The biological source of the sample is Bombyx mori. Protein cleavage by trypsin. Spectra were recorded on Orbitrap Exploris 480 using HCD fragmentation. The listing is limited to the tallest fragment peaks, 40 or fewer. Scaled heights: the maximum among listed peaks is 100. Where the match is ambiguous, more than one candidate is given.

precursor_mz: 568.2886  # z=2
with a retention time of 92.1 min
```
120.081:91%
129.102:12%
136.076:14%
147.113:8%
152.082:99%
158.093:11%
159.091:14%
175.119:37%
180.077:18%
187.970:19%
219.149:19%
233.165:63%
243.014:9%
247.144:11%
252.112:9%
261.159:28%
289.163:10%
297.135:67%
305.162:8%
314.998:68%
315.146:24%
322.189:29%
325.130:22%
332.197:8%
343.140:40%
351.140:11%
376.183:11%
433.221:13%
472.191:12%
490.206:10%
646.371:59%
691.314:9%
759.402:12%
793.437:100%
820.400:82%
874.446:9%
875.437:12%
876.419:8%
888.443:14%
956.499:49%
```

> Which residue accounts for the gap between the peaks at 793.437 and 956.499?
Difference 163.062, in line with tyrosine (Y) (residue mass 163.063).

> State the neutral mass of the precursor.
Neutral mass = 2 × (m/z − 1.00728) = 1134.563 Da.

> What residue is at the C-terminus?
R (arginine).

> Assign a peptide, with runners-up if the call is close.
[Acetyl]-HYFPVQFR [fairly confident]

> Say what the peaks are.
imm. F	120.08
imm. Y	136.08
a1	152.08
y1-NH3	158.09
y1	175.12
b1	180.08
y2-NH3	305.16
a2	315.15
y2	322.19
b2-H2O	325.13
b2	343.14
y3-NH3	433.22
b3	490.21
y5	646.37
y6	793.44
y7	956.50

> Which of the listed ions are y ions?
y1, y2, y5, y6 and y7.

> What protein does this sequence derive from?
30K protein 8 (100146102, H9J4M4), residues 97 to 104 (other genes whose proteins hold it: 1).

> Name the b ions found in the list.
b1, b2 and b3.

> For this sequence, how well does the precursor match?
Calculated m/z: 568.2878; error: +1.4 ppm.